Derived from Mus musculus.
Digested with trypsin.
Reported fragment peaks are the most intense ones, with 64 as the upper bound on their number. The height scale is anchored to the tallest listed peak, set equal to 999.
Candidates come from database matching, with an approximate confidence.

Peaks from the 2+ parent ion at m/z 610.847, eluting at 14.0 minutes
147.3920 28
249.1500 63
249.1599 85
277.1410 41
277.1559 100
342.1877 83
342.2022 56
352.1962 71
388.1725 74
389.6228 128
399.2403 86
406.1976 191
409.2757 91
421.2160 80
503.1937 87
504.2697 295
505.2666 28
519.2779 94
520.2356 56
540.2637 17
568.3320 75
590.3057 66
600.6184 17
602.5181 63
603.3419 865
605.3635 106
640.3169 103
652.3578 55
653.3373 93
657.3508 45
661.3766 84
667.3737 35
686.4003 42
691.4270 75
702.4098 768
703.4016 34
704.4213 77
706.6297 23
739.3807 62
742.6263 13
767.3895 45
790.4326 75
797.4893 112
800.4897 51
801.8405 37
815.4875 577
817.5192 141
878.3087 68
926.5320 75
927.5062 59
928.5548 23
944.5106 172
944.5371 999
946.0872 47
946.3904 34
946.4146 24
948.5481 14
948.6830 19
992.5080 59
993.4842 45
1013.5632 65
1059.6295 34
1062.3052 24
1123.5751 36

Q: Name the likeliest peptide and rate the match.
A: YIELVVSELR (prob. 0.99)

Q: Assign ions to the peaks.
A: y4 at 504.2697, y5 at 603.3419, y6 at 702.4098, y7 at 815.4875, y8 at 944.5371, b2 at 277.1559, b3 at 406.1976, b4 at 519.2779, y3-H2O at 399.2403, y7-H2O at 797.4893, y8-H2O at 926.5320, y8-NH3 at 927.5062, a2 at 249.1599, int ELV at 342.2022

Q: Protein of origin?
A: EF-hand calcium-binding domain-containing protein 5 (Efcab5, A0JP43), residues 842 to 851.

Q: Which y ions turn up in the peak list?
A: y4, y5, y6, y7 and y8.